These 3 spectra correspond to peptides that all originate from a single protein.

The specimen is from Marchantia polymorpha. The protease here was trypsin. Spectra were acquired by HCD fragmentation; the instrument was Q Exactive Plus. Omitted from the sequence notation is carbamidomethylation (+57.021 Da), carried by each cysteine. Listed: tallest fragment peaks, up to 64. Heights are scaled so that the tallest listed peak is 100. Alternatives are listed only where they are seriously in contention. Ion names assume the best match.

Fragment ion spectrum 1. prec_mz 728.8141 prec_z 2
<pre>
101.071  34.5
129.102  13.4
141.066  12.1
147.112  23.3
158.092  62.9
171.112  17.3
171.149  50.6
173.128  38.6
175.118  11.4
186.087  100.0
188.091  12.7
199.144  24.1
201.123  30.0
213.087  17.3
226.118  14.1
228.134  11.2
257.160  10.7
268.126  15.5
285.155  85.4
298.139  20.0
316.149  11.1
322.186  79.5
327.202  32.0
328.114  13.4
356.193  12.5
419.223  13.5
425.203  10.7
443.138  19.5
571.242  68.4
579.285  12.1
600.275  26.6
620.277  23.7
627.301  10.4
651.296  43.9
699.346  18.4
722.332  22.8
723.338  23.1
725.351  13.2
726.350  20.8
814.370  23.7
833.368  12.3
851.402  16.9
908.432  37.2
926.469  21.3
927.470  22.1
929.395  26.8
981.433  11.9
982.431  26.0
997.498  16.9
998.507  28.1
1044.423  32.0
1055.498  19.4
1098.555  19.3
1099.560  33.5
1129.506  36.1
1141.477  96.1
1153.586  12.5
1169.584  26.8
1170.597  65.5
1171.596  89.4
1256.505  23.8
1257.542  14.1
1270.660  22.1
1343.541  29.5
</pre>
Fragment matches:
mz,ion
158.092,y1-NH3
173.128,a2
175.118,y1
201.123,b2
298.139,b3-H2O
316.149,b3
322.186,y2
328.114,DPD internal
443.138,DPDD internal
571.242,y9 2+
600.275,y4
699.346,y5
814.370,y6
929.395,y7
1044.423,y8
1141.477,y9
1256.505,y10
1343.541,y11
Call: ISDPDDDVYDFR
Estimated confidence: 99%

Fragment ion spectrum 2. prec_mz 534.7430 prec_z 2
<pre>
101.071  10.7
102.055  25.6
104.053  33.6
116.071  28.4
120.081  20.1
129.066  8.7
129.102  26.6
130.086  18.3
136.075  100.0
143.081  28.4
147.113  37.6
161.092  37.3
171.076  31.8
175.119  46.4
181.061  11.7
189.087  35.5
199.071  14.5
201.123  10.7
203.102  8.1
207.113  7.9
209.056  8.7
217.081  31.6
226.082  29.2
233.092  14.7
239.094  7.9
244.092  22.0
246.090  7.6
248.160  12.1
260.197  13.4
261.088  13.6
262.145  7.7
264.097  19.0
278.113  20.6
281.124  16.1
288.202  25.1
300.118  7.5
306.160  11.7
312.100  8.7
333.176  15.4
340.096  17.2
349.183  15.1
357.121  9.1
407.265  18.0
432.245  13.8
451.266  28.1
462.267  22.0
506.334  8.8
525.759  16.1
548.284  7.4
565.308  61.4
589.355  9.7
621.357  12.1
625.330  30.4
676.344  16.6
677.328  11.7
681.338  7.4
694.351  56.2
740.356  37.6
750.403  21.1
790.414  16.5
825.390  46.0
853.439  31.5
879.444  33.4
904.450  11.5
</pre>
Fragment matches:
mz,ion
102.055,a1
104.053,Imm-M
136.075,Imm-Y
175.119,y1
226.082,b2-H2O
244.092,b2
288.202,y2
357.121,b3-H2O
451.266,y3
548.284,y4-NH3
565.308,y4
676.344,y5-H2O
677.328,y5-NH3
694.351,y5
825.390,y6
Call: ENMENYLR
Estimated confidence: 99%
Another precursor seems to contribute: STEEDVFIK [z=2] - y1 147.113, b2 189.087, y2 260.197, y3 407.265, y4 506.334, y5 621.357, y6 750.403, y7 879.444

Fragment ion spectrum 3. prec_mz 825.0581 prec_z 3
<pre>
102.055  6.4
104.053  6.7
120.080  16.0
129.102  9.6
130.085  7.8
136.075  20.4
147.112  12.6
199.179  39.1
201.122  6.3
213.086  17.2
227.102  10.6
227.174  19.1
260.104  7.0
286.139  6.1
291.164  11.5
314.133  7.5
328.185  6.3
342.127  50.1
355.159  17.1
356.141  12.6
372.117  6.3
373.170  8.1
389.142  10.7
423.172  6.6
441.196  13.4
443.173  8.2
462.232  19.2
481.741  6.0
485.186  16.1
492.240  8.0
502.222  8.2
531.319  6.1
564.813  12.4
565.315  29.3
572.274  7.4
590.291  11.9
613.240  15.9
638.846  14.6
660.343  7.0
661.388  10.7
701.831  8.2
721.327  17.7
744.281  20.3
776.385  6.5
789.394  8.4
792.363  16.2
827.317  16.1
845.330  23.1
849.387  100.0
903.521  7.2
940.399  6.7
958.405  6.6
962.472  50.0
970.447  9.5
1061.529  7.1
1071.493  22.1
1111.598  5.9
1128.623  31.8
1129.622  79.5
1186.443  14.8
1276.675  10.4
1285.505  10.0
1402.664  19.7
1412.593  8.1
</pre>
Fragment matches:
mz,ion
102.055,Imm-E
104.053,Imm-M
129.102,y1-H2O
130.085,y1-NH3
147.112,y1
199.179,a2
227.174,b2
260.104,GAM internal
314.133,TPD internal
342.127,PDE internal
356.141,PEE internal
441.196,PDEV internal
443.173,TPDE internal
462.232,y3
481.741,y8 2+
485.186,PEEE internal
572.274,y4-H2O
590.291,y4
613.240,PEEEQ internal
701.831,y12 2+
721.327,y5
744.281,PEEEQM internal
792.363,y6
849.387,y7
962.472,y8
970.447,b8
1061.529,y9
1071.493,b9
1402.664,y12
Call: IIPEEEQMTPDEVIGAMQWEK
Estimated confidence: 99%

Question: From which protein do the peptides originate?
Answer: Uncharacterized protein (AXG93_313s1270, A0A176VD33).

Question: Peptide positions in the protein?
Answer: ISDPDDDVYDFR (163-174), IIPEEEQMTPDEVIGAMQWEK (265-285), ENMENYLR (288-295).

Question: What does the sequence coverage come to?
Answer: Coverage: 41 of 306 residues, 13%.